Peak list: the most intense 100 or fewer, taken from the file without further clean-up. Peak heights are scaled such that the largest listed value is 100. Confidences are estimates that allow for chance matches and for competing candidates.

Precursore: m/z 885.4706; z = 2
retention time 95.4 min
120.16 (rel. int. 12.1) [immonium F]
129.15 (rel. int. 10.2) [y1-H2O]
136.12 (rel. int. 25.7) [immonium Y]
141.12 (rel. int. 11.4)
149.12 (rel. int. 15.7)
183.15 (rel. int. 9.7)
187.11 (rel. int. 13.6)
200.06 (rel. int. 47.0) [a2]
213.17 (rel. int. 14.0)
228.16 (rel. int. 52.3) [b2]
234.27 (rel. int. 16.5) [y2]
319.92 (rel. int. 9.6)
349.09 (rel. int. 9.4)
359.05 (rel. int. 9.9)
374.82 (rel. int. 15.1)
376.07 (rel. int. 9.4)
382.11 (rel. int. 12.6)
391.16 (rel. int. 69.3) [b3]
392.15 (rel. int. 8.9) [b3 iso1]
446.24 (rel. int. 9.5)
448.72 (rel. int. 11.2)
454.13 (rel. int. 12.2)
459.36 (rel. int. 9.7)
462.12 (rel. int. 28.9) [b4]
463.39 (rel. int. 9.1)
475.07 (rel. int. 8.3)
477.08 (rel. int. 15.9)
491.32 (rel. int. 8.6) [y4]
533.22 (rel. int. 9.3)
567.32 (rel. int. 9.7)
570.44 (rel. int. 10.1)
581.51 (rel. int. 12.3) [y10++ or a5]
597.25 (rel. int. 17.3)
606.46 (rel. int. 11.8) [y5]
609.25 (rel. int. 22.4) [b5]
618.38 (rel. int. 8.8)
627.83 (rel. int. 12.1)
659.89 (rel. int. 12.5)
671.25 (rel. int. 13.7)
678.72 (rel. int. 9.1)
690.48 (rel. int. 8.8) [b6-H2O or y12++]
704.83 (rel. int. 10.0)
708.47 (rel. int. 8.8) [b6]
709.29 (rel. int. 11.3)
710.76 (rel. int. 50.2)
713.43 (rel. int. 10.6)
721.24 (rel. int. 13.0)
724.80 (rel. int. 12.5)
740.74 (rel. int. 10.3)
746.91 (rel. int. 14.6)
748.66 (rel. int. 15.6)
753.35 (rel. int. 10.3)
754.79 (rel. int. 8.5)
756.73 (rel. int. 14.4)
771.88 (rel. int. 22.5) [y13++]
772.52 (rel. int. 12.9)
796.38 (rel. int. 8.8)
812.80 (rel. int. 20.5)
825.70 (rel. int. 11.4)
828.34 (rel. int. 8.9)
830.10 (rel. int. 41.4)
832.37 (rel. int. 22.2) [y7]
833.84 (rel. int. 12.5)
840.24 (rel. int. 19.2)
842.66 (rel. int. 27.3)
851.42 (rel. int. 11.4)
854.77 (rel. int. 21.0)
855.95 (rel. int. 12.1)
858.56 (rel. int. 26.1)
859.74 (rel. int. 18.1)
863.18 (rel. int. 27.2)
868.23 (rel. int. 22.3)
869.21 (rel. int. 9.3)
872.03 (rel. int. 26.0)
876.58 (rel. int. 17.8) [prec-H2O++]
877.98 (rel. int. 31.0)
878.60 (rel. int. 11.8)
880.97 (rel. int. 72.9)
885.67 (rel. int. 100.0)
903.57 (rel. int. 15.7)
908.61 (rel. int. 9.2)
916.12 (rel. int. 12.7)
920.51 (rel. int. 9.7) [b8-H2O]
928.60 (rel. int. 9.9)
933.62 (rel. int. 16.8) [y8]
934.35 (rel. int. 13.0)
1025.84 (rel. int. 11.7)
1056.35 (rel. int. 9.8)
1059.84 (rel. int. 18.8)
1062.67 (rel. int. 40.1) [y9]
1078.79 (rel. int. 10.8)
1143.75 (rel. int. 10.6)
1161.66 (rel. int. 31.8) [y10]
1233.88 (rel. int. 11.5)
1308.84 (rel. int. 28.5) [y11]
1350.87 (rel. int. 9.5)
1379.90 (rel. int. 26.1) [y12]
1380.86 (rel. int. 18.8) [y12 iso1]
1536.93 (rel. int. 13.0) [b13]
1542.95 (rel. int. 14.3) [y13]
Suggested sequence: NLYAFVETLIDKESK
Confidence: firm, 99%
Runners-up: -
Modified residues: none
Theoretical neutral mass: 1768.9247 Da
Backbone bonds with an ion: 10 of 14
From protein: NAD(P) transhydrogenase subunit alpha part 1 (KEC54_15500, A0AAX3WBF7)
Protein positions: 334-348
Neutral mass: 1768.927 Da
Stretches of unproven order: N1-L2, K12-E13, S14-K15

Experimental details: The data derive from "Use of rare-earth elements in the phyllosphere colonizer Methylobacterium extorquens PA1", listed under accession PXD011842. Sample organism: Methylorubrum extorquens PA1. Sample conditions: strain: PA1; material: bacterial cells; setting: in planta (Arabidopsis thaliana phyllosphere). Protein cleavage by trypsin. Spectra were recorded on Orbitrap Fusion using HCD fragmentation. Expect fragment mass errors of up to 0.5 m/z.